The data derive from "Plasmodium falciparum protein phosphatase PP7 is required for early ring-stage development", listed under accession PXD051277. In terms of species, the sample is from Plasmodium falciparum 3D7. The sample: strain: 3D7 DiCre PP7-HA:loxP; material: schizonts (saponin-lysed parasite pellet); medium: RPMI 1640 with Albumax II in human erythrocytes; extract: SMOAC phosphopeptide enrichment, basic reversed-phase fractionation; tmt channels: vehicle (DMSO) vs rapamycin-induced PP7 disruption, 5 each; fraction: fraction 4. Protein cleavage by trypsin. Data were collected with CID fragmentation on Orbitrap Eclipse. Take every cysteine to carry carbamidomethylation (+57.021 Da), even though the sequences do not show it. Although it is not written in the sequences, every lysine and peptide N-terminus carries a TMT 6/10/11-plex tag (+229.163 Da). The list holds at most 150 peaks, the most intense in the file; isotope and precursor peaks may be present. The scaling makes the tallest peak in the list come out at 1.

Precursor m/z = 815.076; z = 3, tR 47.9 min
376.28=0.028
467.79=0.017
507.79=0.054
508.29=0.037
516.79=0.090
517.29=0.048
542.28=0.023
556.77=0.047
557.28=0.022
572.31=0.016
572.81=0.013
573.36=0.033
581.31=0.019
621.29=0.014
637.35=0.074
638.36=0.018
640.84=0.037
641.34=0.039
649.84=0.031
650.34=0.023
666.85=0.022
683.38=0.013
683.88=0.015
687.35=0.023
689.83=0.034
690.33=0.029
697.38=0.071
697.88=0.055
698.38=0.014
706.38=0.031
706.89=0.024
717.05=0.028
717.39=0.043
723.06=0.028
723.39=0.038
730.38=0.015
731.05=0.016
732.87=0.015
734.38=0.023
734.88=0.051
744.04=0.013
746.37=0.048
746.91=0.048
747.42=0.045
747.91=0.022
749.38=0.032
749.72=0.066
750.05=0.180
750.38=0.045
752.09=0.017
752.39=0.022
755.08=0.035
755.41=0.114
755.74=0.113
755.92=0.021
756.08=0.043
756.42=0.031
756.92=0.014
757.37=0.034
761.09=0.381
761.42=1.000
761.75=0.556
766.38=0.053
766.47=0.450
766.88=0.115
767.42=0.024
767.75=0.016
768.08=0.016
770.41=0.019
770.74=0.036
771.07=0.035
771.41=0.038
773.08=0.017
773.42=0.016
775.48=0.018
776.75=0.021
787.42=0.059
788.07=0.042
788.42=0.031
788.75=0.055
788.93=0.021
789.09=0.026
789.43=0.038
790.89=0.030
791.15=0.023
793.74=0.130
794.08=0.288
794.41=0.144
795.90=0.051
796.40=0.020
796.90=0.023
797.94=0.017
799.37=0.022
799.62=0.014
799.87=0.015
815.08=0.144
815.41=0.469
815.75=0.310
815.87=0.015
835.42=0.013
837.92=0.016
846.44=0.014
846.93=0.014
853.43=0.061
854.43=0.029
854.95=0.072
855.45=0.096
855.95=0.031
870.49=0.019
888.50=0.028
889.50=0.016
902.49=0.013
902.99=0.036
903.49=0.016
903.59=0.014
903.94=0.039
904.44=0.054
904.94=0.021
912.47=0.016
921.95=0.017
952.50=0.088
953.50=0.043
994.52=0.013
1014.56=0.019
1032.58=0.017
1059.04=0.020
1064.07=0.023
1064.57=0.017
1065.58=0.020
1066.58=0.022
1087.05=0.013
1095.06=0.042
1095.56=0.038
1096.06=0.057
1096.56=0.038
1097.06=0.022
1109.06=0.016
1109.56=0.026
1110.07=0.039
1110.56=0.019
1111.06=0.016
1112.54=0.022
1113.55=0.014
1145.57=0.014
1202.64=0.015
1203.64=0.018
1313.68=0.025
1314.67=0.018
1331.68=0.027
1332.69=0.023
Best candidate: ENS[Phospho]KDEHIVTDNM[Oxidation]K (99%)
PTMs: phosphorylation on S3 and oxidation on M13
Formula: C91[13C]12H171N23[15N]3O37PS
Calculated monoisotopic mass: 2442.2070 Da
Share of listed intensity explained: 30%
Backbone bonds with an ion: 9 of 13
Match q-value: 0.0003
Protein: tRNA (guanine-N(7)-)-methyltransferase (PF3D7_1127300, Q8II90)
Neutral mass: 2442.206 Da
Order not fixed by the main ion series: E1-S3, K4-D5, N12-M13
Interpreted peaks:
- 376.28: y1
- 507.79: b5-H3PO4++
- 508.29: b5-H3PO4++ iso1
- 542.28: b3-H3PO4
- 556.77: b5++
- 557.28: b5++ iso1
- 572.31: b6-H3PO4++
- 572.81: b6-H3PO4++ iso1
- 573.36: y3-CH4SO
- 621.29: b6++
- 637.35: y3
- 638.36: y3 iso1
- 640.84: b7-H3PO4++
- 641.34: b7-H3PO4++ iso1
- 689.83: b7++
- 690.33: b7++ iso1
- 697.38: b8-H3PO4++
- 697.88: b8-H3PO4++ iso1
- 698.38: b8-H3PO4++ iso2
- 734.38: y4-H2O
- 746.37: b8++
- 746.91: b9-H3PO4++
- 747.42: b9-H3PO4++ iso1
- 747.91: b9-H3PO4++ iso2
- 752.39: y4
- 789.43: y5-CH4SO
- 793.74: p-CH4SO+++
- 794.08: p-CH4SO+++ iso1
- 794.41: p-CH4SO+++ iso2
- 795.90: b9++
- 796.40: b9++ iso1
- 796.90: b9++ iso2
- 815.08: p+++
- 835.42: y5-H2O
- 853.43: y5
- 854.43: y5 iso1
- 854.95: b11-H3PO4++
- 855.45: b11-H3PO4++ iso1
- 855.95: b11-H3PO4++ iso2
- 870.49: y11-CH4SO++
- 888.50: y6-CH4SO
- 889.50: y6-CH4SO iso1
- 902.49: y11++
- 903.94: b11++
- 904.44: b11++ iso1
- 904.94: b11++ iso2
- 952.50: y6
- 953.50: y6 iso1
- 1014.56: b5-H3PO4
- 1065.58: y7
- 1066.58: y7 iso1
- 1112.54: b5
- 1113.55: b5 iso1
- 1202.64: y8
- 1203.64: y8 iso1
- 1313.68: y9-H2O
- 1314.67: y9-H2O iso1
- 1331.68: y9
- 1332.69: y9 iso1